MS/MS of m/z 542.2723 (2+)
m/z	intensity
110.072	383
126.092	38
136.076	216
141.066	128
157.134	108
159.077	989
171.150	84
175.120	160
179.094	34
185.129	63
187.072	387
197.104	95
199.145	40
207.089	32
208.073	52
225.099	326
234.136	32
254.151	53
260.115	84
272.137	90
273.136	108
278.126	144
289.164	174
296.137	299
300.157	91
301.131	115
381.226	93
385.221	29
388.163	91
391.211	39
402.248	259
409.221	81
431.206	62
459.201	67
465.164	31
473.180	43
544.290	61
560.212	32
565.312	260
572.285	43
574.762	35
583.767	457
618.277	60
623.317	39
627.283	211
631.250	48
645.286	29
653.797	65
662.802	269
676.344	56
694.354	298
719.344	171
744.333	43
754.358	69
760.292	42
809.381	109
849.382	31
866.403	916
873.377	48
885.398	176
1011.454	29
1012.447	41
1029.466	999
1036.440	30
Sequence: VVMMK[Acetyl]YDR - fairly confident
Modifications: acetylation on K5
Monoisotopic mass: 1082.5253 Da
Precursor mass error: +4.4 ppm
Bonds covered: 4 of 7
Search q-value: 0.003
From protein: DNA-directed RNA polymerase II subunit RPB1 (RPO21, P04050)
Species: Saccharomyces cerevisiae
Precursor neutral mass: 1082.530 Da
Interpreted peaks:
- 126.092: immonium K(ac)-NH3
- 136.076: immonium Y
- 171.150: a2
- 175.120: y1
- 199.145: b2
- 272.137: y2-H2O
- 623.317: y4
- 754.358: y5
- 885.398: y6

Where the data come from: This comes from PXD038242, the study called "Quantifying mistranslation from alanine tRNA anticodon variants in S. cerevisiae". Source organism: Saccharomyces cerevisiae. Recorded for this sample: material: cells; medium: medium lacking leucine and uracil. Digestion protease: trypsin. Fragmentation: HCD; instrument: Orbitrap Eclipse.